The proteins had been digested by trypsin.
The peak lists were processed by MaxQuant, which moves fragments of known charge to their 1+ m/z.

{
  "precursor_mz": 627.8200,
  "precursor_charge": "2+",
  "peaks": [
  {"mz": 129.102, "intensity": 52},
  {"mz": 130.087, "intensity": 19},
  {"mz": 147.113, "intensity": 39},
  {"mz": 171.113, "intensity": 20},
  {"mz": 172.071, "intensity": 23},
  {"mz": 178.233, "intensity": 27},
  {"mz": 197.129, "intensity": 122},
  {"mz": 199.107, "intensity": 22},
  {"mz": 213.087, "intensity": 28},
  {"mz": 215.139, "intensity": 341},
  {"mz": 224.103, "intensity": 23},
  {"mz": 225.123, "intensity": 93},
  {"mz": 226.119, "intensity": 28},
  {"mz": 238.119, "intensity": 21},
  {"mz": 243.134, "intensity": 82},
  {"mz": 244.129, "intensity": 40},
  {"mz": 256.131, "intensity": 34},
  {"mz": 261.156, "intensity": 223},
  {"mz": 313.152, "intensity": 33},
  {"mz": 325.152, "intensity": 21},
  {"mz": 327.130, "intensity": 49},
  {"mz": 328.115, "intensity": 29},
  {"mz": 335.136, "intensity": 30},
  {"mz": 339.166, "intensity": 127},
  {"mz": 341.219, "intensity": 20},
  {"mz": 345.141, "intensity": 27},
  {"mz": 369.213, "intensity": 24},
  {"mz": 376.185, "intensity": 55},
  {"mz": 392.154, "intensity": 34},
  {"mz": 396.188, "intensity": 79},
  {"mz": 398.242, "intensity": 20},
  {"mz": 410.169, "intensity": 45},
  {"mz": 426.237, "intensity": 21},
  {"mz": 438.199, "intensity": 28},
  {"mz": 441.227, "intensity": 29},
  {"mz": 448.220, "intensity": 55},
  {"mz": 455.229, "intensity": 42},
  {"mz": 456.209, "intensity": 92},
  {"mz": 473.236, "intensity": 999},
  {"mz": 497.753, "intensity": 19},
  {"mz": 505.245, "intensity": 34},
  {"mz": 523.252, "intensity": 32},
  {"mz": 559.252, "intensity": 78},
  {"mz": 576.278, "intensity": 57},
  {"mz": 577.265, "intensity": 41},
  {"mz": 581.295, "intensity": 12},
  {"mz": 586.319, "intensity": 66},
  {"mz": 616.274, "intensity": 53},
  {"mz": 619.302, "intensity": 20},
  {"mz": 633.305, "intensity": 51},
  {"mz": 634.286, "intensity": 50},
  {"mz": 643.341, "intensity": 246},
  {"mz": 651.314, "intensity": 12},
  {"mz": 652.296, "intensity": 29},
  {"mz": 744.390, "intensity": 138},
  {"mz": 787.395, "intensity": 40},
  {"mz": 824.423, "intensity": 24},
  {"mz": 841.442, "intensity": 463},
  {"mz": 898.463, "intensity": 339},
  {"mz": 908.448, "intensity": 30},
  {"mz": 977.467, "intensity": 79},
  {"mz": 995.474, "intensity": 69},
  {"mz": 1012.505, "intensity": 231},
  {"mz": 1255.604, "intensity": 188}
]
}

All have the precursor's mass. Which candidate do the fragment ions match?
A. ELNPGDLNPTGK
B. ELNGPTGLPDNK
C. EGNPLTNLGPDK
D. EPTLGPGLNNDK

The peptide is ELNGPTGLPDNK (B). b and y ions matched: 5 for A, 11 for B, 3 for C and 3 for D.

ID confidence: confident
Explained peaks: 473.236 is y4 | 841.442 is y8 | 215.139 is a2 | 898.463 is y9 | 643.341 is y6 | 1012.505 is y10 | 261.156 is y2 | 744.390 is y7 | 339.166 is b3-H2O | 225.123 is b2-H2O | 456.209 is y4-NH3 | 243.134 is b2 | 396.188 is b4-H2O | 977.467 is b10-NH3 | 995.474 is y10-NH3 | 586.319 is y5 | 376.185 is y3 | 129.102 is y1-H2O | 327.130 is internal PDN | 455.229 is y4-H2O | 244.129 is y2-NH3 | 147.113 is y1 | 256.131 is internal GPT | 313.152 is internal GPTG | 652.296 is b7-NH3 | 441.227 is y9-NH3++ | 213.087 is internal PD | 369.213 is internal PTGL | 824.423 is y8-NH3 | 172.071 is internal NG | 199.107 is internal PT | 238.119 is internal GPT-H2O | 171.113 is internal GL | 619.302 is precursor-NH3++ | 497.753 is y10-H2O++ | 130.087 is y1-NH3 | 651.314 is b7-H2O | 581.295 is internal PTGLPD